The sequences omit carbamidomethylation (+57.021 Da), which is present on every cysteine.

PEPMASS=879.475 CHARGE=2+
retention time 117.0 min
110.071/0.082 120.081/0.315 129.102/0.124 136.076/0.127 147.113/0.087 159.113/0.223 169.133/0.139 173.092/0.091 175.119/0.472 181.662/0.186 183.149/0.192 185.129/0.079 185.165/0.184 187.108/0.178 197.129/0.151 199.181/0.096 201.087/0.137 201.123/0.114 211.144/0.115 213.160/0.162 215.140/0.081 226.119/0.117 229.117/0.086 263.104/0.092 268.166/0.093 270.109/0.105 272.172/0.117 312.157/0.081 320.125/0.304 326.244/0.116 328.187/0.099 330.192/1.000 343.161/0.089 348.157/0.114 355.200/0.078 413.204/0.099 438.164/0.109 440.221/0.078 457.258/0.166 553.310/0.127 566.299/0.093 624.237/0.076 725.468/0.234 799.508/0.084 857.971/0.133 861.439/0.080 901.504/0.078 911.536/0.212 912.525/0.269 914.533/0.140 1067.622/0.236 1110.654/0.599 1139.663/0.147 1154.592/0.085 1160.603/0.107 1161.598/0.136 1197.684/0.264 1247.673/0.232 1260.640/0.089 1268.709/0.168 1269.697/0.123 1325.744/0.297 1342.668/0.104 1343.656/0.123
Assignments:
  1110.654 y10
  175.119 y1
  120.081 imm. F
  320.125 b3
  1325.744 y13
  1197.684 y11
  914.533 y8
  328.187 int VDL
  263.104 b2
  343.161 int DGLG
  799.508 y7
  312.157 int PVD
  355.200 int ASPV
ID: FDGLGASPVDLVVALER
Confidence: 0.99
Mods: none
Monoisotopic mass: 1756.9359 Da
Intensity explained: 28%
Bond coverage: 8 of 16
Measured neutral mass: 1756.935 Da

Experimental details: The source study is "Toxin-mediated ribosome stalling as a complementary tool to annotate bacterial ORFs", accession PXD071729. The origin of the sample is Mycobacterium tuberculosis H37Rv. Enzyme: trypsin. MS used: Orbitrap Eclipse.